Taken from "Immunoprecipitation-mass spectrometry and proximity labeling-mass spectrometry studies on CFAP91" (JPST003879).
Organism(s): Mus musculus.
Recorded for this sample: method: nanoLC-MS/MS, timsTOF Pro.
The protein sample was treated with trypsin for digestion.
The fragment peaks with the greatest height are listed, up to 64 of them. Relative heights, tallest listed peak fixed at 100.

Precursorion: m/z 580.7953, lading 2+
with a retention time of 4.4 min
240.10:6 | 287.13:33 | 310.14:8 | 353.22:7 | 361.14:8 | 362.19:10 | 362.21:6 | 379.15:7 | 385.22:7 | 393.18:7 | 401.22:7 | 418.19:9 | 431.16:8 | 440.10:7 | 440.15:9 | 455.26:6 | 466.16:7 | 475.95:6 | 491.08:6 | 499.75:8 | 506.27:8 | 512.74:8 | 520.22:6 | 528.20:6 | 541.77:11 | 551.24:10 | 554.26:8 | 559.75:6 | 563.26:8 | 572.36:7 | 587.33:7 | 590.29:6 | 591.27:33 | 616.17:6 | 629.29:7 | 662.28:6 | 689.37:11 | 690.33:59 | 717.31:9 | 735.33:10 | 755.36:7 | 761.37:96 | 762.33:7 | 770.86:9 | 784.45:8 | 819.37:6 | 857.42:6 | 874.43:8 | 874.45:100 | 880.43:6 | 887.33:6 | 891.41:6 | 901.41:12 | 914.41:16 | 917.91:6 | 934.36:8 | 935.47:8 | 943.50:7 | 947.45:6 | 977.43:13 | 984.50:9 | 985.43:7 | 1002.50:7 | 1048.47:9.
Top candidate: [Carbamidomethyl]-TQLAVC[Carbamidomethyl]QQR
Probability: 75%
Observed mass: 1159.576 Da
Peak annotations:
mz,ion
591.27,y4
690.33,y5
761.37,y6
874.45,y7
1002.50,y8
287.13,b2
857.42,y7-NH3